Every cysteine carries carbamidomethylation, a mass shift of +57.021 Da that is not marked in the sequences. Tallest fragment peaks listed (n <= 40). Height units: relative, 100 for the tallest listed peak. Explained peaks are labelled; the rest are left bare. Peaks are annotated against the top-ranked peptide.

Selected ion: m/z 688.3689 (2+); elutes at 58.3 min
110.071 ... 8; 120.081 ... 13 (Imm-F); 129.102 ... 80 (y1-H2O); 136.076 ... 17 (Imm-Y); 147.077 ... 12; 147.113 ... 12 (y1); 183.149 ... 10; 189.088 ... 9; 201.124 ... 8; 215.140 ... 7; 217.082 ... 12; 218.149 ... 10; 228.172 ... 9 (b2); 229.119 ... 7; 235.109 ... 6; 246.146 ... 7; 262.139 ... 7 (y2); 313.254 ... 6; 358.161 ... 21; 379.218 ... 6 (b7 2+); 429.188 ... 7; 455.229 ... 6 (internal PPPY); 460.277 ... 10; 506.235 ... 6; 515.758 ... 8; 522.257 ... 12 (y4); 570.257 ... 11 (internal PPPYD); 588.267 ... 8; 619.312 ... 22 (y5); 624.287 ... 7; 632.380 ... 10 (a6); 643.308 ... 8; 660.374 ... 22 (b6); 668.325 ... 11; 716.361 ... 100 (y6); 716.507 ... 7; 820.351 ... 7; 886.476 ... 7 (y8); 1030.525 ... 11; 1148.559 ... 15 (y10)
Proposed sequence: KVFDGIPPPYDK
Match confidence: 99%
Mods: none | Calculated mass: 1374.7184 Da | Precursor error: +3.6 ppm | Backbone bonds with an ion: 7 of 11 | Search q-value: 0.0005 | Protein match: Large ribosomal subunit protein uL13 (rpl13a, Q1LYB7) | Termini: one end was not made by the enzyme | Residues the ladder does not order: K1-V2, F3-D4, G5-I6, P9-Y10

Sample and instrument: Source species: Danio rerio. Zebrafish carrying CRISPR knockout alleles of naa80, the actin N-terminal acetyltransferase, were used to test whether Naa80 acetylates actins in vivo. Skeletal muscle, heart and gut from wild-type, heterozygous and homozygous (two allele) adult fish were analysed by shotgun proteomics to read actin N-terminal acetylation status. Experimental condition: material: gut; genotype: wild type. Digestion: trypsin. The mass spectrometer used was Orbitrap Exploris 480, with HCD as the fragmentation method.